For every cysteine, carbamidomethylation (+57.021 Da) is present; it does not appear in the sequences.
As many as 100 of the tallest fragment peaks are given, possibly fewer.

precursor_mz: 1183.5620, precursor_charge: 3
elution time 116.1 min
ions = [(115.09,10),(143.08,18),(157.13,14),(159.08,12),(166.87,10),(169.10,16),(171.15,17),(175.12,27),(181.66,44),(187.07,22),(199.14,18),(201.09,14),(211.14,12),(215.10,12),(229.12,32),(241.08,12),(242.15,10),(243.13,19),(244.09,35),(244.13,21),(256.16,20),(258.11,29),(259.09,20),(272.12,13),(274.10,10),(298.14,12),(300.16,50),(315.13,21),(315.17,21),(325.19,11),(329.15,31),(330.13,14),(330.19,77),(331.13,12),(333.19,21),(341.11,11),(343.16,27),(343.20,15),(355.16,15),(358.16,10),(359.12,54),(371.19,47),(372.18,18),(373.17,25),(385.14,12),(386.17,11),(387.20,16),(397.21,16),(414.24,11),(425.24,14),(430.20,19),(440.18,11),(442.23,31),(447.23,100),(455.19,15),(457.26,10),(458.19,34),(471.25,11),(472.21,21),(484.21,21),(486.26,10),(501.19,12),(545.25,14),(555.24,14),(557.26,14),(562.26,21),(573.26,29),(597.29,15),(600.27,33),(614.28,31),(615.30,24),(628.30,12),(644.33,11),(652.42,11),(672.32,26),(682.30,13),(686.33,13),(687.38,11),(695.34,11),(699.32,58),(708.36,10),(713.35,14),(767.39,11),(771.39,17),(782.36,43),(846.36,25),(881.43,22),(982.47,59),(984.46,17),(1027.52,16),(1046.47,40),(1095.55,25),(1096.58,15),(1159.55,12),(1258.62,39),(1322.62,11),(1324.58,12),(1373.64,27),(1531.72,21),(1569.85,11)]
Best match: AAIDAGDVVVAEESGVIEEVSADYITVM[Oxidation]HDNGTR
ID confidence: 0.90
Modified residues: oxidation on M28 | Chemical formula: C149H238N40O58S | Calculated mass: 3547.6624 Da | Mass error: +0.5 ppm | Explained intensity: 49% | Backbone bonds with an ion: 15 of 33 | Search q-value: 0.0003 | From protein: DNA-directed RNA polymerase subunit beta (rpoB, P9WGY9) | Protein's organism: Mycobacterium tuberculosis | Stretches of unproven order: G6-D7, V9-D23, T26-V27, G32-T33
Fragment ions: y1 175.12, y3 333.19, y4 447.23, y5 562.26, y6 699.32, y7 846.36, y9 1046.47, y10 1159.55, y11 1322.62, b2 143.08, b3 256.16, b4 371.19, b5 442.23, b7 614.28, b8 713.35, y4-NH3 430.20, y6-NH3 682.30, y7-CH4SO 782.36, y8-CH4SO 881.43, y9-CH4SO 982.47, y10-CH4SO 1095.55, y11-CH4SO 1258.62, y12-CH4SO 1373.64, y14-CH4SO 1531.72, b8-H2O 695.34, a2 115.09, int. DAG 244.09, int. SGV 244.13, int. GDV 272.12, int. ESG 274.10, int. AID 300.16, int. AEE 330.13, int. AGDV 343.16, int. EEV 358.16, int. DAGD 359.12, int. IEE 372.18, int. ESGV 373.17

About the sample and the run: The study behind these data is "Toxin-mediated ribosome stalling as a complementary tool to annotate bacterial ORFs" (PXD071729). The sample was obtained from Mycobacterium tuberculosis H37Rv. Digestion: trypsin. The measurements were made on Orbitrap Eclipse.